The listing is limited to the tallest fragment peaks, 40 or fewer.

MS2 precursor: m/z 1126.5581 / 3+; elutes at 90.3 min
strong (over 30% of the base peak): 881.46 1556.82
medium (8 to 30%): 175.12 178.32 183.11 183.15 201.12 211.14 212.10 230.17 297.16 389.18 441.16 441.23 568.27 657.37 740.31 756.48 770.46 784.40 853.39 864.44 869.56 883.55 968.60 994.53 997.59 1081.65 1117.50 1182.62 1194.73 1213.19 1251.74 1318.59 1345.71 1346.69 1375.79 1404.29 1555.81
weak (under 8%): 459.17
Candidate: (tmt)-GIQELLNEPNIQDPAQAEAYTIYC(cam)QNR (prob. 90%)
Calculated monoisotopic mass: 3376.6561 Da
Precursor error: -1.1 ppm
Matched intensity: 21%
Backbone bonds with an ion: 8 of 26
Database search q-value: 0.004
Protein match: SUMO-conjugating enzyme UBC9 (UBE2I, P63279)
Protein positions: 115-141
Termini: one end was not made by the enzyme
Peak annotations:
mz,ion
175.12,y1
230.17,cleaved tag
657.37,b4
740.31,y5
770.46,b5
853.39,y6
883.55,b6
997.59,b7
1117.50,y8

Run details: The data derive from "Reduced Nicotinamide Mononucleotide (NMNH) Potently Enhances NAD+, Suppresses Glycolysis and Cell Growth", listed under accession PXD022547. Species: Homo sapiens. Sample details: material: cultured cells. Proteolysis was carried out with trypsin. Instrument used: Orbitrap Fusion Lumos. Fragmentation used: HCD.